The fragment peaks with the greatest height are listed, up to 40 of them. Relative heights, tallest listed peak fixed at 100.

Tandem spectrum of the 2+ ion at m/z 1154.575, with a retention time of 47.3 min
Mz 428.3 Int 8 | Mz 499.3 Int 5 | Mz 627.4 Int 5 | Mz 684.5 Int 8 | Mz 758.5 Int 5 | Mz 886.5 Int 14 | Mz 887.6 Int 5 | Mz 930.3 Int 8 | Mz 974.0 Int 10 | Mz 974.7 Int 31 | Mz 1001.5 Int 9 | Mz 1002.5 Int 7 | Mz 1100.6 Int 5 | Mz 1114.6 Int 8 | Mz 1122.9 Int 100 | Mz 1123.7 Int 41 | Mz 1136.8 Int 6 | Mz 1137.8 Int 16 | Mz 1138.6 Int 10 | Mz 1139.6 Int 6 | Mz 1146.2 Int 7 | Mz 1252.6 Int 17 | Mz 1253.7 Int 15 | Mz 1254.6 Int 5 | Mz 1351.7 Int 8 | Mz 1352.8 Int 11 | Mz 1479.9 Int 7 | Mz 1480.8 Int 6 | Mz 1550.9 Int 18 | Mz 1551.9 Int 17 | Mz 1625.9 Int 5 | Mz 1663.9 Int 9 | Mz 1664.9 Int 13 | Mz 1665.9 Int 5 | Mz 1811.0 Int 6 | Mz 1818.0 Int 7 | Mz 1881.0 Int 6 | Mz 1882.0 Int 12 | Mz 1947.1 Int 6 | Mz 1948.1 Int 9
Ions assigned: 428.3 (y4) | 499.3 (y5) | 684.5 (y7) | 758.5 (b7) | 886.5 (y9) | 887.6 (y9 isotope) | 974.0 (y19 2+) | 1001.5 (y10) | 1002.5 (y10 isotope) | 1138.6 (y11) | 1139.6 (y11 isotope) | 1252.6 (y12) | 1253.7 (y12 isotope) | 1351.7 (y13) | 1479.9 (y14) | 1480.8 (y14 isotope) | 1550.9 (y15) | 1551.9 (y15 isotope) | 1663.9 (y16) | 1664.9 (b16-NH3) | 1665.9 (b16-NH3 isotope) | 1881.0 (b18) | 1947.1 (y19) | 1948.1 (y19 isotope)
Candidate: M(+15.99)LTPSVIAQVNHDMAGQAPSPK
Probability correct: 99%
PTMs: oxidation on M1 | Chemical formula: C98H162N28O32S2 | Calculated mass: 2307.1351 Da | Intensity explained: 45% | Backbone bonds with an ion: 12 of 21 | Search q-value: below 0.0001 | Precursor neutral mass: 2307.135 Da

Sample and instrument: Species: Cutibacterium granulosum DSM 20700. The digestion used trypsin. The instrument was Orbitrap Fusion Lumos, and the fragmentation method was CID. Fragment masses are of low resolution, good to about 0.5 m/z.